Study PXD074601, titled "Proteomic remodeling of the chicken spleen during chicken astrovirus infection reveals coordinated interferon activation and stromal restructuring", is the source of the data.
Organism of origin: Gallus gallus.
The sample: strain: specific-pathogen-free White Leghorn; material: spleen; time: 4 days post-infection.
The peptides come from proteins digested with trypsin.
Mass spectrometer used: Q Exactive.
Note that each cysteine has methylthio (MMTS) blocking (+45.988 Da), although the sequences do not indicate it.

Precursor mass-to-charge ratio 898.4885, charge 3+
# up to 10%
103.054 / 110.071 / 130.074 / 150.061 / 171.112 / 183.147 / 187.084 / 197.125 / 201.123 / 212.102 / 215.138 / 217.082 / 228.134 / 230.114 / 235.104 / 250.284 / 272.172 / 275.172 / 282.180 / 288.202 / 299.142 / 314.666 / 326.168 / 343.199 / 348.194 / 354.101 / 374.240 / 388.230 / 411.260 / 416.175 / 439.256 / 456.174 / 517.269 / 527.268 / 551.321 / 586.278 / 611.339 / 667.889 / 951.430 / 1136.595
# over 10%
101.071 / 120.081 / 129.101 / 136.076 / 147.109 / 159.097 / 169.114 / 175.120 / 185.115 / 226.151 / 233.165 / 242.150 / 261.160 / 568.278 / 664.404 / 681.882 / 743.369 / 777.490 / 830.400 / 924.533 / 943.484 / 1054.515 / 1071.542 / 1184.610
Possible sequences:
- QTDAGLPKPDLILFLQLSPEEAAAR, probability 0.99
Modified residues: none
Molecular formula: C121H197N31O38
Error: +0.0 ppm
Explained intensity: 71%
Bond coverage: 14 of 24
Organism: Gallus gallus
Ions assigned: 830.400: y8, 743.369: y7, 943.484: y9, 1071.542: y10, 120.081: imm. F, 664.404: internal PKPDLI, 1184.610: y11, 175.120: y1, 261.160: internal LF, 242.150: internal LQ, 233.165: internal LF-CO, 568.278: b6-H2O, 681.882: b13^2, 101.071: a1, 1054.515: y10-NH3, 159.097: y3^2, 230.114: b2, 456.174: b5-NH3, 551.321: internal PKPDL, 388.230: y4, 586.278: b6, 326.168: internal PDL, 1136.595: b11, 517.269: y5, 171.112: internal GL, 212.102: b2-H2O, 527.268: y10-H2O^2, 439.256: internal PDLI, 201.123: internal LS, 217.082: internal TD, 416.175: b4